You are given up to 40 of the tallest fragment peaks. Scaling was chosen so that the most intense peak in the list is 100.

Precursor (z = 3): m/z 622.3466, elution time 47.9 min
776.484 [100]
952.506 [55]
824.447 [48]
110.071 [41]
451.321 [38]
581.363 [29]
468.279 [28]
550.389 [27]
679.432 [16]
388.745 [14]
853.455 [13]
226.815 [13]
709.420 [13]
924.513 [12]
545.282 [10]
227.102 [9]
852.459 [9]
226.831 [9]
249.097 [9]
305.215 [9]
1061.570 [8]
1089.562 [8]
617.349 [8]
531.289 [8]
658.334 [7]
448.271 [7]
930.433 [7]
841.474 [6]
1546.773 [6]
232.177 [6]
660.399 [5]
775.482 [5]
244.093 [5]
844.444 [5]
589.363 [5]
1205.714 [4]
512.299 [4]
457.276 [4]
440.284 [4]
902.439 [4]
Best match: (+304.21)-YIQDQHPEVK(+304.21) (confidence 0.90)
Monoisotopic mass: 1864.0340 Da
Precursor mass error: -8.6 ppm
Intensity explained: 80%
Backbone bonds with an ion: 9 of 9
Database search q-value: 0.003
Stretches of unproven order: none
Peaks accounted for:
776.484 [100] = y4
952.506 [55] = b5
824.447 [48] = b4
110.071 [41] = imm(H)
451.321 [38] = y1
581.363 [29] = b2
468.279 [28] = b1
550.389 [27] = y2
679.432 [16] = y3
388.745 [14] = y4++
853.455 [13] = ?
226.815 [13] = ?
709.420 [13] = b3
924.513 [12] = a5
545.282 [10] = b6++
227.102 [9] = int PE
852.459 [9] = ?
226.831 [9] = ?
249.097 [9] = ?
305.215 [9] = cleaved tag
1061.570 [8] = a6
1089.562 [8] = b6
617.349 [8] = ?
531.289 [8] = ?
658.334 [7] = b8++
448.271 [7] = y5-H2O++
930.433 [7] = ?
841.474 [6] = ?
1546.773 [6] = ?
232.177 [6] = ?
660.399 [5] = ?
775.482 [5] = ?
244.093 [5] = int QD
844.444 [5] = ?
589.363 [5] = ?
1205.714 [4] = ?
512.299 [4] = y6-H2O++
457.276 [4] = y5++
440.284 [4] = a1
902.439 [4] = ?

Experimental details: Digest: trypsin. Instrument = Orbitrap Fusion Lumos.